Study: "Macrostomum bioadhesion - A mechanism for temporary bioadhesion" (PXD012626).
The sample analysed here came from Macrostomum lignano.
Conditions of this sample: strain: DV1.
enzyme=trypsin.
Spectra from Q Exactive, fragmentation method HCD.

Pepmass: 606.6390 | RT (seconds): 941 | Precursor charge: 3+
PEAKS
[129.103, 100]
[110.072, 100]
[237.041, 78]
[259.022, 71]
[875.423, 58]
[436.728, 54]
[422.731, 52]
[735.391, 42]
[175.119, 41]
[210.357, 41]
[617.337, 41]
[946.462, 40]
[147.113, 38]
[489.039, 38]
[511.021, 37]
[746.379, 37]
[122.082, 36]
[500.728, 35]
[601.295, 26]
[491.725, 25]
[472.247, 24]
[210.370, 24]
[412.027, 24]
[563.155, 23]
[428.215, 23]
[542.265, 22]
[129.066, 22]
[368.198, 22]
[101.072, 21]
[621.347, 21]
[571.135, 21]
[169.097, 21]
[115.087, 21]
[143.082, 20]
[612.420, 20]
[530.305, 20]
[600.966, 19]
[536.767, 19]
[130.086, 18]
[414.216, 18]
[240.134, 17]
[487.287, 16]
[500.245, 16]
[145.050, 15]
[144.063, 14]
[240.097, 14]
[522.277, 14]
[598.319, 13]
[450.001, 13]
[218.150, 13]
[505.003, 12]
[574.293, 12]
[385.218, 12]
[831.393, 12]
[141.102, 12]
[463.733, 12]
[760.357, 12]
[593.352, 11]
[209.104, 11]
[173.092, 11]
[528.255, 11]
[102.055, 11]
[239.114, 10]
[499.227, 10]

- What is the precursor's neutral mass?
  1816.895 Da, i.e. (m/z − 1.00728) × 3.

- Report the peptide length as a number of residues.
  It has 17 residues.

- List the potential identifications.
  RVEHVNHAEESGAVAGR
Confidence in the match: 0.99
Alternative assignments: -

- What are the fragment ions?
  102.055 imm(E), 110.072 imm(H), 175.119 y1+, 368.198 b6++, 385.218 b3+, 428.215 b7-NH3++, 436.728 b7++, 463.733 b8-NH3++, 472.247 b8++, 522.277 b4+, 528.255 b9-NH3++, 530.305 y6+, 536.767 b9++, 542.265 y11++, 593.352 a5+, 600.966 precursor-NH3+++, 601.295 b10++, 617.337 y7+, 621.347 b5+, 735.391 b6+, 746.379 y8+, 875.423 y9+, 946.462 y10+